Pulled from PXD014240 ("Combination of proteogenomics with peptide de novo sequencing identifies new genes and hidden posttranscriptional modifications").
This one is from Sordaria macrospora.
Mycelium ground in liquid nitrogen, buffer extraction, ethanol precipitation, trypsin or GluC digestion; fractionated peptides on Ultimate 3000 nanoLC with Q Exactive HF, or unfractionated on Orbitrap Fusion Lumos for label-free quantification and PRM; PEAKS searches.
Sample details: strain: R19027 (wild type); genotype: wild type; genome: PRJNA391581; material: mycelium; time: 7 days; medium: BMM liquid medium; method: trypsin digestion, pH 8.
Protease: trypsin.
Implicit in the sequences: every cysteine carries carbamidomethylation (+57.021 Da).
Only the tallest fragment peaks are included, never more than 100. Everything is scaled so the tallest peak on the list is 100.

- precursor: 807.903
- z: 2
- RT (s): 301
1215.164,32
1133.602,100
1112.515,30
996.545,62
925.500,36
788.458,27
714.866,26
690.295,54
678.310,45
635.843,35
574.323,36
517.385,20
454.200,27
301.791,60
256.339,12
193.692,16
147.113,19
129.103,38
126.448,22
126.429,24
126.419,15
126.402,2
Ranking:
  GESAHHAHTIADQIK	almost certain, 99%
Modified residues: none
Calculated monoisotopic mass: 1613.7910 Da
Backbone bonds with an ion: 10 of 14
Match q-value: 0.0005
From protein: Uncharacterized protein (SMACR_04617, A0A8S9A4F5)
Protein positions: 81-95
Protein's organism: Sordaria macrospora
Observed mass: 1613.791 Da
Residues whose order the peaks leave open: G1-E2, S3-A4, T9-I10, D12-Q13
Fragment matches: 129.103 y1-H2O, 147.113 y1, 574.323 y5, 635.843 y11^2, 678.310 b13^2, 690.295 b7, 714.866 y13^2, 788.458 y7, 925.500 y8, 996.545 y9, 1112.515 b11, 1133.602 y10